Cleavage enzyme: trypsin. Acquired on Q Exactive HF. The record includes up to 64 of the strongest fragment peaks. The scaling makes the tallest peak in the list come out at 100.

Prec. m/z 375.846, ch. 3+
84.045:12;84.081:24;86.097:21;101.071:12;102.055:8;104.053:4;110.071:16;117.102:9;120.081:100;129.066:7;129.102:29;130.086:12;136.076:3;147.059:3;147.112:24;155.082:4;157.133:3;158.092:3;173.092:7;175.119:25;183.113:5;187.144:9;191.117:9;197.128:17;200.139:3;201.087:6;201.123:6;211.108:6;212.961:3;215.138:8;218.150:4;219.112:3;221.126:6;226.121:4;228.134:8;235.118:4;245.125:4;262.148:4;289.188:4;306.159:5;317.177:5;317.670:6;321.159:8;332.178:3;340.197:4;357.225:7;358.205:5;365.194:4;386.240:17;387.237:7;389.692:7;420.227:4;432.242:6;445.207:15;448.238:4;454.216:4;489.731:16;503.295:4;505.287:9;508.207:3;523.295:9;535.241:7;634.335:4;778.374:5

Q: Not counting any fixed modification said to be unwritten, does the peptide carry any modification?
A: Yes, as follows: propionamide on C8.

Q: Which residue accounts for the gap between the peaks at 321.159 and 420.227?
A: Observed difference: 99.068. Matching residue: valine (V). Residue mass: 99.068.

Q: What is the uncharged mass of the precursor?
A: From (m/z − 1.00728) × 3 we get 1124.516 Da.

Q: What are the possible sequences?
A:
1) FAEDKDVC[Propionamide]K (confidence 99%)

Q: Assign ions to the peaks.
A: 84.045 -> Imm-E-H2O, 84.081 -> Imm-K-NH3, 102.055 -> Imm-E, 120.081 -> Imm-F, 129.102 -> y1-H2O, 130.086 -> y1-NH3, 147.112 -> y1, 191.117 -> a2, 219.112 -> b2, 321.159 -> y2, 332.178 -> y5++, 389.692 -> y6++, 420.227 -> y3, 445.207 -> y7-H2O++, 454.216 -> y7++, 489.731 -> y8++, 778.374 -> y6

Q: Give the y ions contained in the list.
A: y1, y2, y3, y5, y6, y7 and y8.